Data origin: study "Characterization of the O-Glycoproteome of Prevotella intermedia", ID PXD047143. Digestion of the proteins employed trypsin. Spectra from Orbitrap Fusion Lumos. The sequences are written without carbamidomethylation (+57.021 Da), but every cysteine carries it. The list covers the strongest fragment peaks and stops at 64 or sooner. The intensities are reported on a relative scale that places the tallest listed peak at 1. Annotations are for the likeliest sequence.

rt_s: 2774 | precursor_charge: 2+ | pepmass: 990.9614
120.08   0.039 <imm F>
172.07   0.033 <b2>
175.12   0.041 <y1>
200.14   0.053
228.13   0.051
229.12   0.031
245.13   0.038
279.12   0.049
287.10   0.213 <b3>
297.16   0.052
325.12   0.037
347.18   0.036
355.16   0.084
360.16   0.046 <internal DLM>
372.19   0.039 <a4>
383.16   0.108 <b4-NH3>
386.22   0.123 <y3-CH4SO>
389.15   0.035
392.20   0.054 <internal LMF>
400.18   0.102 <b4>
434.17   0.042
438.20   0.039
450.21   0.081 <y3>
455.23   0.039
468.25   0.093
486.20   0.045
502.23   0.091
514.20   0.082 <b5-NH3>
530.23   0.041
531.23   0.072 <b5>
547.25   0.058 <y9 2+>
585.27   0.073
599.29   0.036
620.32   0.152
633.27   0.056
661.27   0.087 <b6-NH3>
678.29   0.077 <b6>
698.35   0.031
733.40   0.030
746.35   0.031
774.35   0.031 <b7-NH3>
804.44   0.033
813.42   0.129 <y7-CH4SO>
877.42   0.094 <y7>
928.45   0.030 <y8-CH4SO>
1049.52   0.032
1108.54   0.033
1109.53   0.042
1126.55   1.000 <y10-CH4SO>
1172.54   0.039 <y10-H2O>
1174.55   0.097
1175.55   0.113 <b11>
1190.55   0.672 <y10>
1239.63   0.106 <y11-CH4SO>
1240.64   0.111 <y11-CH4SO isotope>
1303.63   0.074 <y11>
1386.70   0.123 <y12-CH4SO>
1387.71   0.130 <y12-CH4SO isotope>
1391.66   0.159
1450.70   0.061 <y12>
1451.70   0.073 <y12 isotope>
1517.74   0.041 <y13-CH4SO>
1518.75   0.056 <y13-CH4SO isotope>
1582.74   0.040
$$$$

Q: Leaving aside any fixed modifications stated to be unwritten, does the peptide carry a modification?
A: Yes. Present: oxidation on M16.

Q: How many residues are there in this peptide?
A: 17 residues in total.

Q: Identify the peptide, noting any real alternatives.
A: GNDLMFIPTDAQIDQM(ox)R (very high, 98%)